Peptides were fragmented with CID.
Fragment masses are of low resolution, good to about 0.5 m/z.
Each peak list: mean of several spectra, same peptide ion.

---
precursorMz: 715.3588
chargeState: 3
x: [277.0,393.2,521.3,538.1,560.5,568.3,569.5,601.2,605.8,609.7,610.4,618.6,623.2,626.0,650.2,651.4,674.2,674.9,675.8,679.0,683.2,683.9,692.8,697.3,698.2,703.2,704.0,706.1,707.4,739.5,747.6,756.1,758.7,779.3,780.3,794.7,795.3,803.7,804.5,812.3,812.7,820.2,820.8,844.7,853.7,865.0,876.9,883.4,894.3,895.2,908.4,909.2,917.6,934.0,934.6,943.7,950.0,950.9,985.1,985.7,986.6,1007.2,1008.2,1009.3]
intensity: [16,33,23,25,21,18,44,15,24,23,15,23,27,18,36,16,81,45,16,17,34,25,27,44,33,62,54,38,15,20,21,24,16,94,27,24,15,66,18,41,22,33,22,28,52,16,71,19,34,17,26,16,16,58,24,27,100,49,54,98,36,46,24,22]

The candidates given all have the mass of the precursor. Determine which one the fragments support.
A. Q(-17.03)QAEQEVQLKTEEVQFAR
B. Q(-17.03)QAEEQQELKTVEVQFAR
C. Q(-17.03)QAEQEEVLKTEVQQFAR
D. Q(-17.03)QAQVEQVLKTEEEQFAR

Choice D, Q(-17.03)QAQVEQVLKTEEEQFAR.

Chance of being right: 99%
Fragment ions:
393.2: y3
521.3: y4
650.2: y5
779.3: y6
908.4: y7
626.0: y10^2+
739.5: y12^2+
853.7: y14^2+
917.6: y15^2+
538.1: b5
795.3: b7
894.3: b8
568.3: b10^2+
683.2: b12^2+
812.3: b14^2+
876.9: b15^2+
950.0: b16^2+
985.7: b17^2+
609.7: b11-18^2+
569.5: y9^2+ or y14^3+
780.3: y6 isotope
895.2: b8 isotope